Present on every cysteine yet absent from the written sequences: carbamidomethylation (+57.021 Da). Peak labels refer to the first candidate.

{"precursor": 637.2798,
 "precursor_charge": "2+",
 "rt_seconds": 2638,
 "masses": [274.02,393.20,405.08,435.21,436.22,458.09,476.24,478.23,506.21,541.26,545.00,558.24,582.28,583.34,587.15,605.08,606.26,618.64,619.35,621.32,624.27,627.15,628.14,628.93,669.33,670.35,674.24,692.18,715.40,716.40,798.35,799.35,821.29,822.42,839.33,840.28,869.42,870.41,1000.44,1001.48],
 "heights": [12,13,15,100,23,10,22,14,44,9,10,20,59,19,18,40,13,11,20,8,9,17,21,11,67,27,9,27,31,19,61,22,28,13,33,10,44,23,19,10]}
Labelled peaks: 435.21 -> y3 +PYR | 582.28 -> y4 +F | 669.33 -> y5 +S | 798.35 -> y6 +E | 869.42 -> y7 +A | 1000.44 -> y8 +M | 274.02 -> b3 +SGE | 405.08 -> b4 +M | 476.24 -> b5 +A | 605.08 -> b6 +E | 692.18 -> b7 +S | 839.33 -> b8 +F | 458.09 -> b5-H2O | 587.15 -> b6-H2O | 674.24 -> b7-H2O | 821.29 -> b8-H2O | 628.14 -> prec-H2O++ | 436.22 -> y3 iso1 | 583.34 -> y4 iso1 | 606.26 -> b6 iso1 | 670.35 -> y5 iso1 | 799.35 -> y6 iso1 | 822.42 -> b8-H2O iso1 | 840.28 -> b8 iso1 | 870.41 -> y7 iso1 | 1001.48 -> y8 iso1
Putative peptide: SGEMAESFPYR, 0.99
Modified residues: none; Mass error: +0.4 ppm; Intensity explained: 76%; Bonds covered: 6 of 10; Taxon: Homo sapiens; Neutral mass: 1272.545 Da

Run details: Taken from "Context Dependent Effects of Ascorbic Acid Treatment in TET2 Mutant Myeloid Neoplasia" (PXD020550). The origin of the sample is Homo sapiens. Proteolytic enzyme: trypsin. Fragment spectra were generated by CID and measured on LTQ Orbitrap Elite. Fragment m/z values are accurate only to about 0.5.